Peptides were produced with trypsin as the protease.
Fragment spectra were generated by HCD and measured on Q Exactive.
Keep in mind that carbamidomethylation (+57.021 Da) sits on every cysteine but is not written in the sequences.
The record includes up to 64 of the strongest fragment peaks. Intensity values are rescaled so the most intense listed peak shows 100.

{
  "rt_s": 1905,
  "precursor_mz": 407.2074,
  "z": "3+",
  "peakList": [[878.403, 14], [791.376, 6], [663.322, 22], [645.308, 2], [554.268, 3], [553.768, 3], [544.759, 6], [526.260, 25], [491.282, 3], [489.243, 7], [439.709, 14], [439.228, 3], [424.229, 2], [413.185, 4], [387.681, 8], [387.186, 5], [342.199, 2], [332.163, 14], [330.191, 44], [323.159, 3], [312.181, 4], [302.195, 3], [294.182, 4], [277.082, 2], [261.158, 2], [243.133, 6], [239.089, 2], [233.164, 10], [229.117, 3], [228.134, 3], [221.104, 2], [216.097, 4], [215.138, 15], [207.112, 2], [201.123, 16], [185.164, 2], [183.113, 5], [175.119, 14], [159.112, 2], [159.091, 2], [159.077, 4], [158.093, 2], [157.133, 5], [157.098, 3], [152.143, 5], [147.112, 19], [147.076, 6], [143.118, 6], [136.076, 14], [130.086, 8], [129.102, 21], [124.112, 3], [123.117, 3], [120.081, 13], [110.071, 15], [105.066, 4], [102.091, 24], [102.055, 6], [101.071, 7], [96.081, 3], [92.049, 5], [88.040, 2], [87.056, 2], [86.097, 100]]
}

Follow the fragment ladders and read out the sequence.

The precursor m/z of 407.2074 at charge 3+ translates to a neutral mass of 1218.600 Da.

y ions in order from the C-terminus, measured from water plus a proton (19.018):
y1 175.119: +156.101 = R
y3 439.228: +264.109 = a gap, perhaps T + Y
y4 526.260: +87.032 = S
y5 663.322: +137.062 = H
y6 791.376: +128.054 = Q
y7 878.403: +87.027 = S
Intact peptide (MH+) less the final y ion: 341.20 = a gap of unknown composition

From the N-terminus, the b series, with one proton (1.007) as its origin:
b2 243.133: +242.126 = a gap, perhaps E + L/I, or K + N
b3 342.199: +99.066 = V

Putting the steps together: <242.126>VSQHS<264.109>R. This is not a full sequence.

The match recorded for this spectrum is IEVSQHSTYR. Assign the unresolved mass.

IE accounts for the 242.126 gap (calc. 242.127).
TY accounts for the 264.109 gap (calc. 264.111).
Calculated mass 1218.599 Da; observed 1218.600 Da.

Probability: 0.99
Peak identities: [(86.097, "immonium L/I"), (101.071, "immonium Q"), (102.055, "immonium E"), (110.071, "immonium H"), (136.076, "immonium Y"), (158.093, "y1-NH3"), (175.119, "y1"), (201.123, "int. EV-CO"), (215.138, "a2"), (216.097, "int. SQ"), (229.117, "int. EV"), (243.133, "b2"), (323.159, "y5-H2O++"), (332.163, "y5++"), (342.199, "b3"), (387.186, "y6-H2O++"), (387.681, "y6-NH3++"), (439.228, "y3"), (439.709, "y7++"), (489.243, "y8++"), (526.260, "y4"), (544.759, "y9-H2O++"), (553.768, "y9++"), (554.268, "y9++ isotope"), (645.308, "y5-H2O"), (663.322, "y5"), (791.376, "y6"), (878.403, "y7")]